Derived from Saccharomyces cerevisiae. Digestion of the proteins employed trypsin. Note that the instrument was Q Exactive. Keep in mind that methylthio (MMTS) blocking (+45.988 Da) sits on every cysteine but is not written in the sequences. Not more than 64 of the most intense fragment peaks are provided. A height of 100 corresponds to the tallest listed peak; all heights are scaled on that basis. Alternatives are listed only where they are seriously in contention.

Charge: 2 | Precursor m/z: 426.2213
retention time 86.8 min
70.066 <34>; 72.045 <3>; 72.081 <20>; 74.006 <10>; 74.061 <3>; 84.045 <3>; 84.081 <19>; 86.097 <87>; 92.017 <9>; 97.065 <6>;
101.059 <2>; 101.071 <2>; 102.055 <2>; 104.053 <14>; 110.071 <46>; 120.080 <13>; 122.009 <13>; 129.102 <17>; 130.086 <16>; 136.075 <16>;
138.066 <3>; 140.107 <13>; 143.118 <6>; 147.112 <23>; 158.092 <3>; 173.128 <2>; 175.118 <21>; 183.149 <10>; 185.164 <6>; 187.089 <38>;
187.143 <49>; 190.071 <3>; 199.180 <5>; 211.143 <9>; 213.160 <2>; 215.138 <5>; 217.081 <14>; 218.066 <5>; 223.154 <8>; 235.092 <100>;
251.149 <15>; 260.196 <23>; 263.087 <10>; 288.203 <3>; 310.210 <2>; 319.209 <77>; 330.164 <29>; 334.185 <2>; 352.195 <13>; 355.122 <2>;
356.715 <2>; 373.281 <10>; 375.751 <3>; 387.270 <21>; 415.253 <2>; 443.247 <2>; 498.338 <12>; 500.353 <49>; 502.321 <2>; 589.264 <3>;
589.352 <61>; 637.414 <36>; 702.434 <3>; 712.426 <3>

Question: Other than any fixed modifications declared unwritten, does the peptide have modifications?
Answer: No modification to report.

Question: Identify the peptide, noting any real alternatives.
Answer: CLSEIIK
Estimated confidence: 99%

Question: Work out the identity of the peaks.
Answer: 84.045 immonium E-H2O, 84.081 immonium K-NH3, 86.097 immonium L/I, 102.055 immonium E, 122.009 a(1), 129.102 y(1)-H2O, 130.086 y(1)-NH3, 147.112 y(1), 235.092 a(2), 260.196 y(2), 263.087 b(2), 330.164 int. LSE, 373.281 y(3), 443.247 int. LSEI, 502.321 y(4), 589.352 y(5), 702.434 y(6)

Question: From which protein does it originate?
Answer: Chitin synthase 3 (CHS3, P29465), residues 431 to 437.

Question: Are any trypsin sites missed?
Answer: Count: 0.